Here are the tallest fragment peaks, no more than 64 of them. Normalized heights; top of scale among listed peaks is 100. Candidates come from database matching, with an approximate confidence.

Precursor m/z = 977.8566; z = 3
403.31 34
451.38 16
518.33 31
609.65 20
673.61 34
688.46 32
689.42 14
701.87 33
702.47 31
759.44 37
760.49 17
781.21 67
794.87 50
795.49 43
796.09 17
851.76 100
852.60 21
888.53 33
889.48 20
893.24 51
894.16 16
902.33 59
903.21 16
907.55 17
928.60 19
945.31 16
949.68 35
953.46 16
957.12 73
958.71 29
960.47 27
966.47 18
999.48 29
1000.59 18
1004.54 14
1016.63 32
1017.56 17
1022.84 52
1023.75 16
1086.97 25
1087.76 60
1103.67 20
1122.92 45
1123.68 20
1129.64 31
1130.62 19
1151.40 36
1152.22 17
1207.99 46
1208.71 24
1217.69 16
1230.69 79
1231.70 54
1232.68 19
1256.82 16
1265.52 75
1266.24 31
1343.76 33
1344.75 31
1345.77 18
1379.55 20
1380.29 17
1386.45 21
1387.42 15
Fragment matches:
mz,ion
403.31,y3
518.33,y4
609.65,b8 2+
673.61,b9 2+
688.46,y6
701.87,b10 2+
759.44,y7
760.49,y7 M+1
794.87,b11 2+
851.76,b12 2+
888.53,y8
889.48,y8 M+1
893.24,b13-H2O 2+
902.33,b13 2+
958.71,b14 2+
999.48,y9-NH3
1000.59,y9-NH3 M+1
1004.54,b6
1016.63,y9
1017.56,y9 M+1
1022.84,b15 2+
1103.67,b7
1122.92,b17 2+
1129.64,y10
1130.62,y10 M+1
1151.40,b18 2+
1207.99,b19 2+
1217.69,b8
1230.69,y11
1231.70,y11 M+1
1265.52,b20 2+
1343.76,y12
1344.75,y12 M+1
1379.55,b22 2+
Proposed peptide: [+304.2071]-RVEESVVNQGWITLQEAGIN[+0.9840]LDR
Match confidence: confident, 98%
Modifications: a TMTpro tag on the N-terminus and deamidation on N20
Molecular formula: C121[13C]7H208N34[15N]2O42
Calculated mass: 2930.5422 Da
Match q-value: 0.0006
Measured neutral mass: 2930.548 Da

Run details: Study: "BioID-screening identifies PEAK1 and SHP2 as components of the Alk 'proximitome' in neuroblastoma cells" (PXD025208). Sample origin: Homo sapiens. Experimental condition: strain: neuroblastoma cell line expressing inducible ALK-BirA*; material: cells; extract: streptavidin pull-down of biotinylated proteins. For digestion, trypsin was used. Which instrument and fragmentation? Orbitrap Fusion Lumos and CID. Low-resolution MS/MS; allow 0.5 m/z on fragment masses.